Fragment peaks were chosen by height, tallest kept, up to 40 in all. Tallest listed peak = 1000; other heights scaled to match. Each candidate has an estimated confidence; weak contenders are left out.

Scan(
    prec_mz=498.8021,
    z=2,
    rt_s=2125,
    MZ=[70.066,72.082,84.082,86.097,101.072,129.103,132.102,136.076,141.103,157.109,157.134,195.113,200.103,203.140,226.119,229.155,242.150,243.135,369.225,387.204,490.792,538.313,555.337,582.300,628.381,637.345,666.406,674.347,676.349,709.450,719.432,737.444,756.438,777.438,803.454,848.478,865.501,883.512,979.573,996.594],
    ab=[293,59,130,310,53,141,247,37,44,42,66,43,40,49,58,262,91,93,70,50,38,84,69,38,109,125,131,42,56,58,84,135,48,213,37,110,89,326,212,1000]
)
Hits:
* RPGLNKAQL - 0.99
PTMs: none
Formula: C43H77N15O12
Error: +2.0 ppm
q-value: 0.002
Source protein: Histone deacetylase complex subunit SAP30 (SAP30, O75446)
Protein positions: 170-178
Precursor neutral mass: 995.590 Da
Fragment matches: 70.066 -> P immonium; 84.082 -> K-NH3 immonium; 86.097 -> L/I immonium; 101.072 -> Q immonium; 132.102 -> y1; 242.150 -> y2-H2O; 243.135 -> y2-NH3; 369.225 -> b7++; 538.313 -> b5; 666.406 -> b6; 709.450 -> a7; 719.432 -> b7-H2O; 737.444 -> b7; 848.478 -> b8-NH3; 865.501 -> b8; 996.594 -> parent

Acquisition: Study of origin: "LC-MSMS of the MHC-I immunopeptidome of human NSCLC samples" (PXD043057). Organism(s): Homo sapiens. Experimental condition: material: lung tumor tissue; clinical group: non-small cell lung carcinoma; extract: MHC class I immunoprecipitation (W6/32), eluted peptides. Digestion: none; peptides measured without protease treatment. Acquired on orbitrap.